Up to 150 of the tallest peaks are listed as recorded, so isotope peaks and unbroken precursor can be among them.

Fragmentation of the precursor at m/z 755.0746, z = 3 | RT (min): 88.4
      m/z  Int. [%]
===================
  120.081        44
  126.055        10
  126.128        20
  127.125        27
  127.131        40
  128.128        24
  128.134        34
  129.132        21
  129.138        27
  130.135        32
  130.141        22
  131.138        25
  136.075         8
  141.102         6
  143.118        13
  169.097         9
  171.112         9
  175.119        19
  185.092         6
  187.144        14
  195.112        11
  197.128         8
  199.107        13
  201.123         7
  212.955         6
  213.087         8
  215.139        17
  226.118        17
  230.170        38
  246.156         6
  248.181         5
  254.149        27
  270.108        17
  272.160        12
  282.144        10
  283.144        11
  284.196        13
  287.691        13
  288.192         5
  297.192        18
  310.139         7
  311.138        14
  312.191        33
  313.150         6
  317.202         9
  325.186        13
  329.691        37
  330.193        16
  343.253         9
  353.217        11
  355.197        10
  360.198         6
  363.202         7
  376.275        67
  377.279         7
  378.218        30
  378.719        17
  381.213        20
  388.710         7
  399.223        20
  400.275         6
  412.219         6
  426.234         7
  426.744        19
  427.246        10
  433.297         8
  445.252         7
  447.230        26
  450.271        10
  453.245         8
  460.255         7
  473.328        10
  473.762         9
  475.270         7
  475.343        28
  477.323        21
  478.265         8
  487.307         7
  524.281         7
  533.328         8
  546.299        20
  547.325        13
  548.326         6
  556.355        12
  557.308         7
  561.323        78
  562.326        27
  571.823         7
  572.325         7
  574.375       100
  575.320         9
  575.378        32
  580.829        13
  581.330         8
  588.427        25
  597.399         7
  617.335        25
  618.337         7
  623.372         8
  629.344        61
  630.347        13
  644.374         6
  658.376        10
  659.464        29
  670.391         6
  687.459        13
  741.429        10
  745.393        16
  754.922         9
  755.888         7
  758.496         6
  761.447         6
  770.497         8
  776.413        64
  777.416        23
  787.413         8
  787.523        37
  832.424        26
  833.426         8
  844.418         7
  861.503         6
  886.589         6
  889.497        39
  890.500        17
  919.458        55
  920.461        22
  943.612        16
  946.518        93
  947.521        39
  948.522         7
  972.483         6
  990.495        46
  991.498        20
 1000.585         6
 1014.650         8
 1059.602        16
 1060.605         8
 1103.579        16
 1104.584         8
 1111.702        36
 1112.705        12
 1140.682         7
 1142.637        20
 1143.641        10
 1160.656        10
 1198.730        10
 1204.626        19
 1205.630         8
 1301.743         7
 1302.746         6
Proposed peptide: (tmt)-LGNDFLGITLASSQAVSNAR 99%
Modifications: a TMT 6/10/11-plex tag on the N-terminus
Monoisotopic mass: 2262.2171 Da
Precursor error: -6.7 ppm
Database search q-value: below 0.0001
Protein: Glyoxalase domain-containing protein 4 (GLOD4, K9KCF1)
Location: 82-101
Protein's organism: Equus caballus
Observed mass: 2262.202 Da
Residues the ladder does not order: N3-D4
Peak labels: immonium F 120.081 | reporter 126.128 | reporter 127.125 | reporter 127.131 | reporter 128.128 | reporter 128.134 | reporter 129.132 | reporter 129.138 | reporter 130.135 | reporter 130.141 | reporter 131.138 | y1 175.119 | whole tag 230.170 | y2 246.156 | int(GIT-H2O) 254.149 | int(GIT) 272.160 | int(LGI) 284.196 | b1 343.253 | y3 360.198 | b2 400.275 | y4 447.230 | y5 546.299 | y6 617.335 | y6 M+1 618.337 | b4 629.344 | b4 M+1 630.347 | y7 745.393 | b5 776.413 | b5 M+1 777.416 | y8 832.424 | y8 M+1 833.426 | a6 861.503 | b6 889.497 | b6 M+1 890.500 | y9 919.458 | y9 M+1 920.461 | b7 946.518 | b7 M+1 947.521 | b7 M+2 948.522 | y10-H2O 972.483 | y10 990.495 | y10 M+1 991.498 | b8 1059.602 | b8 M+1 1060.605 | y11 1103.579 | y11 M+1 1104.584 | b9-H2O 1142.637 | b9-H2O M+1 1143.641 | b9 1160.656 | y12 1204.626 | y12 M+1 1205.630

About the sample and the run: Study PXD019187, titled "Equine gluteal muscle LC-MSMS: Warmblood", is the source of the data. Origin (species): Equus caballus. Experimental condition: strain: Warmblood; material: gluteus medius muscle; mixed groups: myofibrillar myopathy and control horses in one TMT10 set; extract: RIPA buffer protein extract, tryptic peptides. Protein digestion was performed with trypsin. Instrument of acquisition: Q Exactive HF.